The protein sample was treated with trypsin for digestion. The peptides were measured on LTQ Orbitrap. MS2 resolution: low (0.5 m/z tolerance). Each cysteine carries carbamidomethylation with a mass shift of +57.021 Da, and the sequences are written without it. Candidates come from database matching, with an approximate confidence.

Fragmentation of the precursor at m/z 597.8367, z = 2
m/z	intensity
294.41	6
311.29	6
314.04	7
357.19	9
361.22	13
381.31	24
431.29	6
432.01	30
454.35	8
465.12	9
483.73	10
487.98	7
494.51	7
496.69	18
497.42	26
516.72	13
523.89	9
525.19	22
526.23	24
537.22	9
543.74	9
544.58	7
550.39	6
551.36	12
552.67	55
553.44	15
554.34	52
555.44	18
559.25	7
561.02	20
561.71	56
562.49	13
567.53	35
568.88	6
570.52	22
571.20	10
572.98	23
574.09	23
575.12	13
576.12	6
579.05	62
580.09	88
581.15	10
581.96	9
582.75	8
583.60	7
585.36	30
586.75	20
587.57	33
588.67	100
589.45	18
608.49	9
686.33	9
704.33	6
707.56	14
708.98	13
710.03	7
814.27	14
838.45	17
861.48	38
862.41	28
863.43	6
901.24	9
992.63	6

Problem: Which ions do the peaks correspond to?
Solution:
294.41  y2 +LR(+6)
381.31  y3 +S
494.51  y4 +I
608.49  y5 +N
707.56  y6 +V
838.45  y7 +M
357.19  b3 +DLQ
587.57  b5 +MV
814.27  b7 +NI
559.25  a5
588.67  precursor-H2O++

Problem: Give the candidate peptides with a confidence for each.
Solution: DLQMVNISLR(+6) - 0.99